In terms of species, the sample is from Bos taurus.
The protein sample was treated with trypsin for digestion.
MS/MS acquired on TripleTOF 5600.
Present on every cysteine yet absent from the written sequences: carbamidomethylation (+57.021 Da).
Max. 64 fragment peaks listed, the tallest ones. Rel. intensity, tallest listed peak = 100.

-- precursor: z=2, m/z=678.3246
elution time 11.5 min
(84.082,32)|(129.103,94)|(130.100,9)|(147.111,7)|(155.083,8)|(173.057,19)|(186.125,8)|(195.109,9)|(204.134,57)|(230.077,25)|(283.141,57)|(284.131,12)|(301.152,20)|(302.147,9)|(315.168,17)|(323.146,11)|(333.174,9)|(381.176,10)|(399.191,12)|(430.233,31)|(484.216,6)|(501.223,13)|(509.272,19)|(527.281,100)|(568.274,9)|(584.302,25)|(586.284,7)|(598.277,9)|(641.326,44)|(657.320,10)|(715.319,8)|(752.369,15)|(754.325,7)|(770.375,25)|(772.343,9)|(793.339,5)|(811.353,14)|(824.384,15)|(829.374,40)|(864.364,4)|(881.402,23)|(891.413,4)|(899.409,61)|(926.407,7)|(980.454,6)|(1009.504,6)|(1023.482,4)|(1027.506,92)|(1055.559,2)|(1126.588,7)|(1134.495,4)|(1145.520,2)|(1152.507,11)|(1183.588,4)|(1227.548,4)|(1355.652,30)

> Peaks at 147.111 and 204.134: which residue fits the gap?
The distance between the peaks is 57.023, which fits the residue mass of glycine (G), 57.021.

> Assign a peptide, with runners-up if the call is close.
GDGVKEEGGPPEGK
Confidence: 99%
Could also be: nothing close

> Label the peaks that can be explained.
147.11	y1
204.13	y2
333.17	y3
430.23	y4
527.28	y5
584.30	y6
641.33	y7
770.38	y8
899.41	y9
1027.51	y10
1126.59	y11
1183.59	y12
173.06	b2
230.08	b3
586.28	b6
715.32	b7
772.34	b8
829.37	b9
926.41	b10
1023.48	b11
1152.51	b12
129.10	y1-18
186.13	y2-18
315.17	y3-18
509.27	y5-18
752.37	y8-18
881.40	y9-18
1009.50	y10-18
568.27	b6-18
754.33	b8-18
811.35	b9-18
1134.50	b12-18
155.08	GP internal
381.18	GPPE internal
84.08	K-17 immonium

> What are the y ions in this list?
y1, y2, y3, y4, y5, y6, y7, y8, y9, y10, y11 and y12.